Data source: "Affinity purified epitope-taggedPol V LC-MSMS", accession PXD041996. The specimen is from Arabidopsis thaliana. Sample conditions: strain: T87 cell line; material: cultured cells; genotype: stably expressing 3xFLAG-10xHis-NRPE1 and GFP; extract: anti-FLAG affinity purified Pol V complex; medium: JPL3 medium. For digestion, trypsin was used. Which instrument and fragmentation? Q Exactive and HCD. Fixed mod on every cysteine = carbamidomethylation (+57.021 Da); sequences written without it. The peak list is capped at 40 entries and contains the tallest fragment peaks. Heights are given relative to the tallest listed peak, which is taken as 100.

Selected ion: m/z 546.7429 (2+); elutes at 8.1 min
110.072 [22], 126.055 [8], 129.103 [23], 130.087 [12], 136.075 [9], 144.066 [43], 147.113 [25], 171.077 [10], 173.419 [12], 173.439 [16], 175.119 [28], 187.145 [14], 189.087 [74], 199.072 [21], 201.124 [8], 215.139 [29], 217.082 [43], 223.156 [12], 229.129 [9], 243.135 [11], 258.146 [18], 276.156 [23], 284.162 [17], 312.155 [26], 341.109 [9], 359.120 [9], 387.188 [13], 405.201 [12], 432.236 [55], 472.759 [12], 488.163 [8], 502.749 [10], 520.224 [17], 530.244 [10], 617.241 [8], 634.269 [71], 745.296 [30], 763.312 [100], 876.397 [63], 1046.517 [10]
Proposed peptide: DTLENDEEK
Estimated probability: 90%
Molecular formula: C43H69N11O22
Precursor error: +8.6 ppm
Order not shown by the fragments: D1-T2
Peak assignments:
763.31 y6
189.09 a2
634.27 y5
876.40 y7
217.08 b2
745.30 y6-H2O
215.14 TL internal
312.16 b3-H2O
147.11 y1
276.16 y2
129.10 y1-H2O
199.07 b2-H2O
258.15 y2-H2O
520.22 y4
187.15 TL-CO internal
387.19 y3-H2O
405.20 y3
130.09 y1-NH3
243.14 LE internal
359.12 END internal
341.11 END-H2O internal
617.24 y5-NH3
488.16 ENDE internal